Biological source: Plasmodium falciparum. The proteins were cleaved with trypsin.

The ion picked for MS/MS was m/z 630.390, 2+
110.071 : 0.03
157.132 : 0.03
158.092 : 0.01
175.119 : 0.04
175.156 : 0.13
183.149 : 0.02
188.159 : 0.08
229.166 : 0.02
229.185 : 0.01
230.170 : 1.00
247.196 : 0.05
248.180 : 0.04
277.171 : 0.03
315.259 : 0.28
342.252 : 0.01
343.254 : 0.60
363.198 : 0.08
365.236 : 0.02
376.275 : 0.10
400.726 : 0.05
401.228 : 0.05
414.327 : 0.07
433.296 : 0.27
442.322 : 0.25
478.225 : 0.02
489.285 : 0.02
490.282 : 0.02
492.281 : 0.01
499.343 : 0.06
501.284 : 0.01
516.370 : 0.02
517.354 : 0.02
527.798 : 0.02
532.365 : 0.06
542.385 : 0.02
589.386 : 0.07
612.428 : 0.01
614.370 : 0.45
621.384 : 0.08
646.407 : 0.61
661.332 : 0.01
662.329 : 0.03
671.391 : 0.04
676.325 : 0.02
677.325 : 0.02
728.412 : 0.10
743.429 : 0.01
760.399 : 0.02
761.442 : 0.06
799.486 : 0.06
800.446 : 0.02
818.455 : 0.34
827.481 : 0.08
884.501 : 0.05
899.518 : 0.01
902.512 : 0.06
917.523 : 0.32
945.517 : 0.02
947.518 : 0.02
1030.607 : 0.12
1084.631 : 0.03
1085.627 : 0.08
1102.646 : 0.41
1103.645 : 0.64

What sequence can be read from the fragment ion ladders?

The precursor m/z of 630.390 at charge 2+ translates to a neutral mass of 1258.765 Da.

y ions in order from the C-terminus, measured from water plus a proton (19.018):
y1 376.275: +357.257 = K(+229.16)
y2 433.296: +57.021 = G
y3 532.365: +99.069 = V
y4 589.386: +57.021 = G
y5 646.407: +57.021 = G
y7 818.455: +172.048 = tentatively D + G, order unknown
y8 917.523: +99.068 = V
Gap from the last y ion to MH+: 342.25 = L/I with the terminal +229.16

b series read N-terminus first; origin at a proton (1.007):
b1 343.254: +342.247 = L/I with the terminal +229.16
b2 442.322: +99.068 = V
b3 499.343: +57.021 = G
b4 614.370: +115.027 = D
b5 671.391: +57.021 = G
b6 728.412: +57.021 = G
b7 827.481: +99.069 = V
b8 884.501: +57.020 = G
Last b ion to whole peptide (MH+, less water): 357.26 = K(+229.16)

We match the spectrum to [TMT6plex]-LVGDGGVGK[TMT6plex], calculated mass 1258.765 Da. The steps do not tell L from I, so the letters chosen there are not shown by the ladders.

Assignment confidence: 99%
Explained peaks: intact tag 230.170, a_1 315.259, b_1 343.254, y_1 376.275, y_7-H2O++ 400.726, a_2 414.327, y_2 433.296, b_2 442.322, b_3 499.343, y_3 532.365, y_4 589.386, b_4 614.370, p-H2O++ 621.384, y_5 646.407, b_5 671.391, b_6 728.412, y_6-H2O 743.429, a_7 799.486, y_7-H2O 800.446, y_7 818.455, b_7 827.481, b_8 884.501, y_8-H2O 899.518, y_8 917.523